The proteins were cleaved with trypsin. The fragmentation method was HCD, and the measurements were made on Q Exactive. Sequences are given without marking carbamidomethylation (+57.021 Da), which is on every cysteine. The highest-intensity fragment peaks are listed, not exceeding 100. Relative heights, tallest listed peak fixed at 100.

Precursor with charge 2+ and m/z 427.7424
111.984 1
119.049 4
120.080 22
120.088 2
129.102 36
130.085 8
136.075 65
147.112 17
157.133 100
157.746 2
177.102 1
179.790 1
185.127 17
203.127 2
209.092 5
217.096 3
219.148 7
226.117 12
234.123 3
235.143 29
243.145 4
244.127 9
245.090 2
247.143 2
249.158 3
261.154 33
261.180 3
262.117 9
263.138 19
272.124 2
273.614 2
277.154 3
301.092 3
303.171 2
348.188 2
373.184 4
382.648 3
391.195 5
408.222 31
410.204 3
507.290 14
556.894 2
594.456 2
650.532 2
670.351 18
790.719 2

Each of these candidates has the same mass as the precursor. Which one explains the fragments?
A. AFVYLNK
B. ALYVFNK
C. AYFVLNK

Select B (ALYVFNK). Matched ions (b and y): 2 for A, 7 for B and 2 for C.

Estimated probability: 0.98
Matched peaks:
120.080: imm F
129.102: y1-H2O
130.085: y1-NH3
136.075: imm Y
147.112: y1
157.133: a2
185.127: b2
219.148: VF-CO internal
234.123: FN-CO internal
235.143: YV-CO internal
243.145: y2-H2O
244.127: y2-NH3
247.143: VF internal
249.158: LY-CO internal
261.154: y2
262.117: FN internal
263.138: YV internal
277.154: LY internal
348.188: b3
391.195: y3-NH3
408.222: y3
410.204: YVF internal
507.290: y4
670.351: y5